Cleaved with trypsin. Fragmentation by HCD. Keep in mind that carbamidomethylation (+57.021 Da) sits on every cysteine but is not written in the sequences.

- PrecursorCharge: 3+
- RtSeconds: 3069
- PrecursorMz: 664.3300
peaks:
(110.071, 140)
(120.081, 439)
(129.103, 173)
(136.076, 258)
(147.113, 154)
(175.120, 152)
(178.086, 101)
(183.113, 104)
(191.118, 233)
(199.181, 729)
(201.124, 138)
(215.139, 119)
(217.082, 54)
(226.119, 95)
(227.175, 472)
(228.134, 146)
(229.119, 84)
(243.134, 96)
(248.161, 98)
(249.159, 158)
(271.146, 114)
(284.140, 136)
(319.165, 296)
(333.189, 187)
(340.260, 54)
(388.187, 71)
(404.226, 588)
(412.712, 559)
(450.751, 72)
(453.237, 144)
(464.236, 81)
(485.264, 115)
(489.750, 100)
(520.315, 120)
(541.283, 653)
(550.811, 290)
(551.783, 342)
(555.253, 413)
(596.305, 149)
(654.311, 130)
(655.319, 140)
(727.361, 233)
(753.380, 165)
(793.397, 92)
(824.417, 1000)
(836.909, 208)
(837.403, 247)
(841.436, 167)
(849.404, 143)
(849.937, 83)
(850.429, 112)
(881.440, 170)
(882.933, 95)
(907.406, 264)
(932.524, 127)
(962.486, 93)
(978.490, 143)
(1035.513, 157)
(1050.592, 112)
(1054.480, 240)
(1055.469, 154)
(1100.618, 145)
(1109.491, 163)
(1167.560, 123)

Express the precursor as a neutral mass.
1989.968 Da, which is the difference m/z − 1.00728 multiplied by 3.

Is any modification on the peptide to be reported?
Reportable modification: yes; acetylation on the N-terminus.

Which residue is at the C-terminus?
It is arginine (R).

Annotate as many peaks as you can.
y1 (175.120); y3 (333.189); y4 (404.226); y5 (541.283); y5²⁺ (271.146); y6 (727.361); y7 (824.417); y7²⁺ (412.712); y13²⁺ (793.397); y14²⁺ (836.909); b2 (319.165); b7 (907.406); b8 (1054.480); b9 (1167.560); b3-H2O (388.187); a1 (178.086); int(LS-H2O) (183.113); int(LS) (201.124); int(SE) (217.082); int(PW) (284.140); imm. H (110.071); imm. F (120.081); imm. Y (136.076); y14²⁺ isotope (837.403)

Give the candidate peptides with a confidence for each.
(+42.01)-YLSEEKDFLPWHAASR
Match confidence: 0.90